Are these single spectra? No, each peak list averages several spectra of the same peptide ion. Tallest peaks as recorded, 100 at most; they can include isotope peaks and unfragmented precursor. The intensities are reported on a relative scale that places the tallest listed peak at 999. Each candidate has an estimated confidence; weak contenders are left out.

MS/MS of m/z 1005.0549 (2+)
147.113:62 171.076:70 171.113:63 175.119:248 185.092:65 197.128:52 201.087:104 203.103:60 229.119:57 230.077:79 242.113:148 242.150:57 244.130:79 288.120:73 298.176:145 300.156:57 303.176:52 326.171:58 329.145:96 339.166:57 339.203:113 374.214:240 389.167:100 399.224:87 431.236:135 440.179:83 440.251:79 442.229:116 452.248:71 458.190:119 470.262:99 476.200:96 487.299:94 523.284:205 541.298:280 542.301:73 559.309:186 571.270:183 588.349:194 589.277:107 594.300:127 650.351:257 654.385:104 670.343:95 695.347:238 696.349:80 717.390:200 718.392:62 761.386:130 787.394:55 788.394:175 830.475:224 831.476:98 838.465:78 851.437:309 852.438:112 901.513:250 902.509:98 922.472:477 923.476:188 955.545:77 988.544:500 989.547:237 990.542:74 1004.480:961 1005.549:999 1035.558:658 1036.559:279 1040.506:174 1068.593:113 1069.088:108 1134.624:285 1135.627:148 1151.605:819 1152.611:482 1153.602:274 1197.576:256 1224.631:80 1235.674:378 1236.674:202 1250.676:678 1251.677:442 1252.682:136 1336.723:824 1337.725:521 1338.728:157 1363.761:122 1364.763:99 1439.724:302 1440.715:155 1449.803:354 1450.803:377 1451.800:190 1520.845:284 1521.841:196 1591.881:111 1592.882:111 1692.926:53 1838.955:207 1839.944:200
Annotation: 175.119 is y1 | 374.214 is y4 | 431.236 is y5 | 1450.803 is y14 | 203.103 is b2 | 559.309 is b6 | 1692.926 is b17 | 717.390 is y14-NH3++ | 185.092 is b2-H2O | 298.176 is b3-H2O | 399.224 is b4-H2O | 470.262 is b5-H2O | 541.298 is b6-H2O | 654.385 is b7-H2O | 955.545 is b10-H2O | 542.301 is b6-H2O isotope | 1451.800 is y14 isotope
Peptide call: TTLTAAITTVLAKTY[Nitrosyl]GGAAR (0.90)
Modified residues: nitrosylation on Y15
Calculated mass: 2008.0953 Da
Share of listed intensity explained: 13%
Cleavages seen: 6 of 19

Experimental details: The sample derives from Escherichia coli. Precursor fragmentation: HCD.